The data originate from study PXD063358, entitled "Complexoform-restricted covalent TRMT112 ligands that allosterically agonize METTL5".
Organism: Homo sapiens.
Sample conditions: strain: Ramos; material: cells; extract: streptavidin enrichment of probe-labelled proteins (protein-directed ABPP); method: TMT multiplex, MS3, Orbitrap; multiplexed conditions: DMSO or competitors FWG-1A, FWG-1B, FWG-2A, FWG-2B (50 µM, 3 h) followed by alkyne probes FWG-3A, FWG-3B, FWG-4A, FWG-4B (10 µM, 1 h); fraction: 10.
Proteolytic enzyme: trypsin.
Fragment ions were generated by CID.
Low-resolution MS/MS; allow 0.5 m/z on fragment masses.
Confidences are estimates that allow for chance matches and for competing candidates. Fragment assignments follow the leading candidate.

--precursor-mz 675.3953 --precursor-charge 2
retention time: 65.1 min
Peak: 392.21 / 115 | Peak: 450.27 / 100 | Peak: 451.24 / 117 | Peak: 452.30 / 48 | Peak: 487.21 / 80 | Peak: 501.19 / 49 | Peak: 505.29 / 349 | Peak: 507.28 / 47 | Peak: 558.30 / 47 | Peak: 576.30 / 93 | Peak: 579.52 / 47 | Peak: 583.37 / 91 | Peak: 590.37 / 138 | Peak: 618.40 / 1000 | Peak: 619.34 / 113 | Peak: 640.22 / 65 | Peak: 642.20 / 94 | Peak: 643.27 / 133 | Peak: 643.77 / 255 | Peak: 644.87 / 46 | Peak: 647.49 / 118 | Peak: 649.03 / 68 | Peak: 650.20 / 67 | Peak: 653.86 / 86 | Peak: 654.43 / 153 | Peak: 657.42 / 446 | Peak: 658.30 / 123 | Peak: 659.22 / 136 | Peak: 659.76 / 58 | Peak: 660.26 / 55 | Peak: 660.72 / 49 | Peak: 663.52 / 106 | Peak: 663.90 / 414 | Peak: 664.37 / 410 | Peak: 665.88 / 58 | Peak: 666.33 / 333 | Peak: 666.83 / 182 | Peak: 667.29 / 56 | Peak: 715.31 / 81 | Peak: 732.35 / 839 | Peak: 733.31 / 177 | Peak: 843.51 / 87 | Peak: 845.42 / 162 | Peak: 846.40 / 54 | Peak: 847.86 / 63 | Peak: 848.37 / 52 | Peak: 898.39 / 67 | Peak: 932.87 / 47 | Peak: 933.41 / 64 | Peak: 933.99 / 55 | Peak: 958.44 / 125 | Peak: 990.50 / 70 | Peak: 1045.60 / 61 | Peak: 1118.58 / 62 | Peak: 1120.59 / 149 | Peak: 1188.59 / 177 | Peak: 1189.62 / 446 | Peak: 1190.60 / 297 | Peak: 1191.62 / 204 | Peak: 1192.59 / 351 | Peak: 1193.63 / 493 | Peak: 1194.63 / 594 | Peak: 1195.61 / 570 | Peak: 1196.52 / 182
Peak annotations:
| m/z | ion |
|---|---|
| 618.40 | b3 |
| 732.35 | y6 |
| 505.29 | b2 |
| 666.33 | p-18^2 |
| 733.31 | y6 iso1 |
| 845.42 | y7 |
| 590.37 | a3 |
| 958.44 | y8 |
| 392.21 | b1 |
| 619.34 | b3 iso1 |
| 843.51 | b5 |
| 715.31 | b4 or y6-17 |
| 487.21 | b2-18 |
| 990.50 | b6 |
| 1118.58 | b7 |
| 846.40 | y7 iso1 |
| 507.28 | y4 |
Possible sequences: {"(+304.21)-SLIPQFQGR": 0.99}
Elemental formula: C55[13C]7H101N15[15N]2O16
Precursor error: -2.0 ppm
Intensity explained: 33%
Backbone bonds with an ion: 6 of 8
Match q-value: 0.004
Protein's organism: Homo sapiens
Neutral mass: 1348.776 Da
Order not shown by the fragments: P4-Q5, G8-R9